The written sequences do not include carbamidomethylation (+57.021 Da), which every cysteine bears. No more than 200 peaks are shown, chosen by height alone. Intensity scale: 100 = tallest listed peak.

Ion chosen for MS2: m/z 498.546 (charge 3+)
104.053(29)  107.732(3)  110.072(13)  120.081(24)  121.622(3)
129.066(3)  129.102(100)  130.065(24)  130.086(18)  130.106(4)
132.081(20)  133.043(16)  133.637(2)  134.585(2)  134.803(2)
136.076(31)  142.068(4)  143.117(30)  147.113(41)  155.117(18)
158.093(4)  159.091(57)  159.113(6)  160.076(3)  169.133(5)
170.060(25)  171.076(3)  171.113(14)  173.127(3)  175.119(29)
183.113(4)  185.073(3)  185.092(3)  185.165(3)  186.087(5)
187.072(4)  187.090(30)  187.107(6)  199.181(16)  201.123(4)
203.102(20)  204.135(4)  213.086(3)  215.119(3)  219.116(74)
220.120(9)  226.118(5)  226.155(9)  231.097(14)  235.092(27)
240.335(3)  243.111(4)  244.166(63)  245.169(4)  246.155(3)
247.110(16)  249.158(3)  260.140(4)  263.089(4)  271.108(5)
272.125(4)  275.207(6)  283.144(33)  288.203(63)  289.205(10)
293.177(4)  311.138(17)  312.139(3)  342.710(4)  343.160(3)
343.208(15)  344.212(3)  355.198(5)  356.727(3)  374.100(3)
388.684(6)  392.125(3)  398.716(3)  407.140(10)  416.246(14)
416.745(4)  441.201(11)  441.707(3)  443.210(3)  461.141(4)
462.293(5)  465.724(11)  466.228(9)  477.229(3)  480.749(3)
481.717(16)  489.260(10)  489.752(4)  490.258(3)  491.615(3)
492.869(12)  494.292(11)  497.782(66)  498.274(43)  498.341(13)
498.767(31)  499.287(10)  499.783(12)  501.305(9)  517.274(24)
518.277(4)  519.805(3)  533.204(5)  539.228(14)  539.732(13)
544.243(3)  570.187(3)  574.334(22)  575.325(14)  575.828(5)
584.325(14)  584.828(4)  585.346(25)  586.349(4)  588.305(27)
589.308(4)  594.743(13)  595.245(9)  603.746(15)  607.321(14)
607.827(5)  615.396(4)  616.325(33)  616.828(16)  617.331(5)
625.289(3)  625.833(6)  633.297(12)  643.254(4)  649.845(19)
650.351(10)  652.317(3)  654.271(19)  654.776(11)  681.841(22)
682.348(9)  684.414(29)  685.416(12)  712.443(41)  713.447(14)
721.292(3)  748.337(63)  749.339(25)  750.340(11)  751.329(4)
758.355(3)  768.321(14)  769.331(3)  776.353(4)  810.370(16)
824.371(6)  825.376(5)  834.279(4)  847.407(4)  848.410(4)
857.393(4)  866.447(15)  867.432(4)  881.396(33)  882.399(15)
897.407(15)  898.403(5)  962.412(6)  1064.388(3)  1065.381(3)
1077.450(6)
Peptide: WTEDGECDKEPK, probability 0.99
Monoisotopic mass: 1492.6140 Da
Backbone bonds with an ion: 10 of 11
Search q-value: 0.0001
Ion assignments:
129.102 y1-H2O
130.086 y1-NH3
130.106 y1-H2O isotope
133.043 imm C(cam)
147.113 y1
159.091 imm W
187.107 y3++
226.155 y2-H2O
244.166 y2
245.169 y2 isotope
260.140 a2
355.198 y3-H2O
388.684 y6++
481.717 y8++
492.869 prec-NH3+++
501.305 y4
533.204 internal-ECDK
539.228 y9++
539.732 y9++ isotope
594.743 y10-H2O++
595.245 y10-H2O++ isotope
603.746 y10++
616.325 y5
617.331 y5 isotope
654.271 y11++
654.776 y11++ isotope
758.355 y6-H2O
776.353 y6
962.412 y8
1077.450 y9

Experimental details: The protease here was trypsin.